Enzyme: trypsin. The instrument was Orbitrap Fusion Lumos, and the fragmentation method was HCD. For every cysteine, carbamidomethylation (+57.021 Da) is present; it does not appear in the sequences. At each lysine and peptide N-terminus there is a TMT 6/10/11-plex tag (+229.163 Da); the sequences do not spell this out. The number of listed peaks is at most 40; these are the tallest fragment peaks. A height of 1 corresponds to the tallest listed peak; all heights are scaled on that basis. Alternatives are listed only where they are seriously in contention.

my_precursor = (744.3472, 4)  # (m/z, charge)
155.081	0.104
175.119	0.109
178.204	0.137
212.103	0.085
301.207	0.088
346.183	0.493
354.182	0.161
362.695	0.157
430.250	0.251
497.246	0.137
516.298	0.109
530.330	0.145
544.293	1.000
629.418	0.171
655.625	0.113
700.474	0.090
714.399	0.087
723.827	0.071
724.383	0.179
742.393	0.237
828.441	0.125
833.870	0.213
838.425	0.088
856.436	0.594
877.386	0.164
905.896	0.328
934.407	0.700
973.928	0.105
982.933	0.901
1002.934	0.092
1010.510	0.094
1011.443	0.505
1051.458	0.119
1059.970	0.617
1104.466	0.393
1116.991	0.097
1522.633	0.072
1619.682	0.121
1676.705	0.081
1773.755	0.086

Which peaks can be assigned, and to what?
| m/z | ion |
|---|---|
| 544.293 | b3 |
| 982.933 | y20^2+ |
| 934.407 | y19^2+ |
| 1059.970 | y22^2+ |
| 856.436 | b6 |
| 1011.443 | y21^2+ |
| 346.183 | y3 |
| 1104.466 | y12 |
| 905.896 | y18^2+ |
| 430.250 | b2 |
| 742.393 | b5 |
| 833.870 | y16^2+ |
| 724.383 | b5-18 |
| 877.386 | y17^2+ |
| 828.441 | a6 |
| 1051.458 | y22-17^2+ |
| 655.625 | y20^3+ |
| 175.119 | y1 |
| 516.298 | a3 |
| 973.928 | y20-18^2+ |
| 155.081 | internal-PG |
| 1116.991 | y23^2+ |
| 1010.510 | b8 |
| 1002.934 | y21-17^2+ |
| 838.425 | b6-18 |
| 301.207 | b1 |
| 714.399 | a5 |
| 212.103 | internal-NP |
| 723.827 | y14^2+ |

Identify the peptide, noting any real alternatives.
AENPTNPGPGGSGYWRPGNSGSGSDGNR
Estimated probability: 99%

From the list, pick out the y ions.
y1, y3, y12, y14, y16, y17, y18, y19, y20, y21, y22 and y23.

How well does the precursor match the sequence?
The deviation from the calculated m/z of 744.3461 is +1.5 ppm.

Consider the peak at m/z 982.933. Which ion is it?
The peak at m/z 982.933 is the ion y20^2+, which here means the last 20 residues (PGGSGYWRPGNSGSGSDGNR), charge 2+.